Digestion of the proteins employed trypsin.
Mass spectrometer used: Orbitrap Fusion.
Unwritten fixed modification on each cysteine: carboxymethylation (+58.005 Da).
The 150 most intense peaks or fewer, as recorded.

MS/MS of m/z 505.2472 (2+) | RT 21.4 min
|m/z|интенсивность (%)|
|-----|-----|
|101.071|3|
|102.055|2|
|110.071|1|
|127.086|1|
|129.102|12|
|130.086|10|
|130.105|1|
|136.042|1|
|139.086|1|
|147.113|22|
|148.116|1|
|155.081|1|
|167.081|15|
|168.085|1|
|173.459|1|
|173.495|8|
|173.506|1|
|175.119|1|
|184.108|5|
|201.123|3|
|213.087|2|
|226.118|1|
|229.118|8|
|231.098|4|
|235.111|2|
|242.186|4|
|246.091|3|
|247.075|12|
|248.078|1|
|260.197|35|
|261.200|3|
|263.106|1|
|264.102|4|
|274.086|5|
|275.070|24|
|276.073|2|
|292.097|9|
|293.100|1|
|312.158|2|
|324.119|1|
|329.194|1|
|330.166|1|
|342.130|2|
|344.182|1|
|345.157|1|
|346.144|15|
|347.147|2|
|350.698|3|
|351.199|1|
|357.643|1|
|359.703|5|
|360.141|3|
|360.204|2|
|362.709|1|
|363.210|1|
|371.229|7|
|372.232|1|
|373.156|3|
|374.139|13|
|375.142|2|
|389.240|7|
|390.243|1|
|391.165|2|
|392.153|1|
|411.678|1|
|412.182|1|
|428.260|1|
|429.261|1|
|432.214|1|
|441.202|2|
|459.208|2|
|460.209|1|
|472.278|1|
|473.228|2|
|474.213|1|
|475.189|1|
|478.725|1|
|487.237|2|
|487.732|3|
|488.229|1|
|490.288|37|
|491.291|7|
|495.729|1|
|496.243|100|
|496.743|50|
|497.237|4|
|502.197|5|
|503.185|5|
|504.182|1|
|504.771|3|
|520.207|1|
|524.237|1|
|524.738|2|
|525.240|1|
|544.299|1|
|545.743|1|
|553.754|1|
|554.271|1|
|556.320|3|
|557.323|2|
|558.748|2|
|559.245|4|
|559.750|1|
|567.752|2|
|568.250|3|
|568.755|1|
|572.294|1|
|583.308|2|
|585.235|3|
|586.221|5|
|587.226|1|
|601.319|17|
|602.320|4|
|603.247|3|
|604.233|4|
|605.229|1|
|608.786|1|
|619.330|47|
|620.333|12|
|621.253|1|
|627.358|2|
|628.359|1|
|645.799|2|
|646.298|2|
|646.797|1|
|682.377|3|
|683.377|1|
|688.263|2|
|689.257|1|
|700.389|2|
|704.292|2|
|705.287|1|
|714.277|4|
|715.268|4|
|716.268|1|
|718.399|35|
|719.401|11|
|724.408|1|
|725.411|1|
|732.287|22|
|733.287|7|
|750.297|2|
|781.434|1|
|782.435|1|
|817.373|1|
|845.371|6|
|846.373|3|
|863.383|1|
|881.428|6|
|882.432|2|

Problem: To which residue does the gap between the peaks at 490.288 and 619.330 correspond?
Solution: The gap is 129.042, which matches glutamate (E), residue mass 129.043.

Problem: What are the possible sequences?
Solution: QM[Dioxidation]VETELK - 90%

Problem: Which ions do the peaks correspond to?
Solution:
| m/z | ion |
|---|---|
| 496.24 | precursor-H2O++ |
| 496.74 | precursor-H2O++ 13C |
| 619.33 | y_5 |
| 490.29 | y_4 |
| 260.20 | y_2 |
| 718.40 | y_6 |
| 275.07 | b_2-NH3 |
| 147.11 | y_1 |
| 732.29 | b_6-H2O |
| 601.32 | y_5-H2O |
| 374.14 | b_3-NH3 |
| 129.10 | y_1-H2O |
| 620.33 | y_5 13C |
| 719.40 | y_6 13C |
| 130.09 | y_1-NH3 |
| 292.10 | b_2 |
| 229.12 | int VE |
| 733.29 | b_6-H2O 13C |
| 491.29 | y_4 13C |
| 389.24 | y_3 |
| 371.23 | y_3-H2O |
| 845.37 | b_7-H2O |
| 881.43 | y_7 |
| 359.70 | y_6++ |
| 503.19 | b_4-NH3 |
| 274.09 | b_2-H2O |
| 502.20 | b_4-H2O |
| 602.32 | y_5-H2O 13C |
| 242.19 | y_2-H2O |
| 604.23 | b_5-NH3 |
| 264.10 | a_2 |
| 231.10 | int ET |
| 603.25 | b_5-H2O |
| 261.20 | y_2 13C |
| 350.70 | y_6-H2O++ |
| 101.07 | a_1 |
| 201.12 | int VE-CO |
| 373.16 | b_3-H2O |
| 360.14 | int ETE |
| 846.37 | b_7-H2O 13C |
| 342.13 | int ETE-H2O |
| 459.21 | int VETE |
| 882.43 | y_7 13C |
| 235.11 | int M[Dioxidation]V-CO |
| 312.16 | int VET-H2O |
| 360.20 | y_6++ 13C |
| 102.06 | Imm-E |
| 375.14 | b_3-NH3 13C |
| 276.07 | b_2-NH3 13C |
| 391.17 | b_3 |
| 700.39 | y_6-H2O |
| 213.09 | int ET-H2O |
| 473.23 | int ETEL |
| 750.30 | b_6 |
| 472.28 | y_4-H2O |
| 344.18 | int TEL |
| 351.20 | y_6-H2O++ 13C |
| 330.17 | int VET |
| 390.24 | y_3 13C |
| 520.21 | b_4 |
| 432.21 | y_7-H2O++ |
| 293.10 | b_2 13C |
| 863.38 | b_7 |
| 148.12 | y_1 13C |
| 372.23 | y_3-H2O 13C |
| 263.11 | int M[Dioxidation]V |
| 460.21 | int VETE 13C |
| 130.11 | y_1-H2O 13C |
| 621.25 | b_5 |